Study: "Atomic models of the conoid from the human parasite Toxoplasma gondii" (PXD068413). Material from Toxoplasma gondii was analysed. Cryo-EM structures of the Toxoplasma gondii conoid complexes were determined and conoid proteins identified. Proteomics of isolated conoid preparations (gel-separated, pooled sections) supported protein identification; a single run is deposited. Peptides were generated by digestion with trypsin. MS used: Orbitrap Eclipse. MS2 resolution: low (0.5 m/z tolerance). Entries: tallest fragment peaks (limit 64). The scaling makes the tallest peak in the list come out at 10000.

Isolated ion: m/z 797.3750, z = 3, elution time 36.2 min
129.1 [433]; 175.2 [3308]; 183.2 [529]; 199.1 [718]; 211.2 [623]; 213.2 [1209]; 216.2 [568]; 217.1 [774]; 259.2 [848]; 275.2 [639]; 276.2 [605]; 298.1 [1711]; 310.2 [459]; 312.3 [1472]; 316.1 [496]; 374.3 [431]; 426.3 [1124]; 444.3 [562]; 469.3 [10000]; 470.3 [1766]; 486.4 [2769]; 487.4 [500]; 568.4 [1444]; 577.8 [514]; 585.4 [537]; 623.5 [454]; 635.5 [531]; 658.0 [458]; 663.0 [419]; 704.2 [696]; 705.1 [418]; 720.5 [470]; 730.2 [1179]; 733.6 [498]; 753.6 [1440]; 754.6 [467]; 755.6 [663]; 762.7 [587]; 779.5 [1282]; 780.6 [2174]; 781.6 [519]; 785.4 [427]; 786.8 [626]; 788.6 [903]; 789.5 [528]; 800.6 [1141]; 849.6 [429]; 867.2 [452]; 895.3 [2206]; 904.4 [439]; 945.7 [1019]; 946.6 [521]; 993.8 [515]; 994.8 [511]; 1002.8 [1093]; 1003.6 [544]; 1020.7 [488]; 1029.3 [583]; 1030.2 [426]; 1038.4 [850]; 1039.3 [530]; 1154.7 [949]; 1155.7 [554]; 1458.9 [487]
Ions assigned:
275.2 y3 +GAK
374.3 y4 +V
1154.7 y12
577.8 y12++
658.0 y13++ +C[Carbamidomethyl]
730.2 y15++ +GS
895.3 y18++ +GC[Carbamidomethyl]I
945.7 y19++ +T
1002.8 y20++ +N
1038.4 y21++ +A
217.1 b2 +DT
316.1 b3 +V
129.1 y1-H2O
199.1 b2-H2O
298.1 b3-H2O
904.4 a9
1155.7 y12 13C
Leading candidate: DTVANTGC[Carbamidomethyl]IGSC[Carbamidomethyl]PAHSSTTVVGAK
How sure: confident, 99%
Competing matches: -
Modified residues: carbamidomethylation on C8 and carbamidomethylation on C12 | Formula: C96H160N30O37S2 | Precursor mass error: +1.2 ppm | Backbone bonds with an ion: 10 of 23 | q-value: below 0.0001 | Observed mass: 2389.103 Da